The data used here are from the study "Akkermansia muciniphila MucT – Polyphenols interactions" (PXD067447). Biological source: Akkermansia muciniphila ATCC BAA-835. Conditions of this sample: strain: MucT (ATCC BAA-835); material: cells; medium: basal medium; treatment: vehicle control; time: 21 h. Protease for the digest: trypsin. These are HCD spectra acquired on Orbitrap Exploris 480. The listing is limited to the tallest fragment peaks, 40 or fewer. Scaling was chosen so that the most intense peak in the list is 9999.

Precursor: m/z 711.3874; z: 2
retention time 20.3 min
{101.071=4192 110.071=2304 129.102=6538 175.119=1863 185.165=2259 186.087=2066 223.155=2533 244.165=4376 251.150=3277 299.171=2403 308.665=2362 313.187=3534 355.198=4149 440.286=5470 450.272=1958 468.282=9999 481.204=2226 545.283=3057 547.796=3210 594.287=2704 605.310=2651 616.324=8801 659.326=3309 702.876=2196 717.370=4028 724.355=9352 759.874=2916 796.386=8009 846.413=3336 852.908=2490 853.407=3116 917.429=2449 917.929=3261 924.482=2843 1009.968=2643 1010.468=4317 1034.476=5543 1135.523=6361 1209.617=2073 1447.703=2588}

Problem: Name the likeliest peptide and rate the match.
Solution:
- LVDGLKHNPWSR (confidence 99%)

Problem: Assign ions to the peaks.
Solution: {"175.119": "y1", "545.283": "y4", "659.326": "y5", "796.386": "y6", "924.482": "y7", "547.796": "y9++", "1209.617": "y10", "605.310": "y10++", "185.165": "a2", "702.876": "parent-NH3++", "110.071": "immonium H"}
Probably mixed in: IGQEDAAPSKTGMETPACGLR/3 at m/z 711.34, with b3 299.171, y6 616.324, y7 717.370, y8 846.413, y10 1034.476, y11 1135.523, y14 1447.703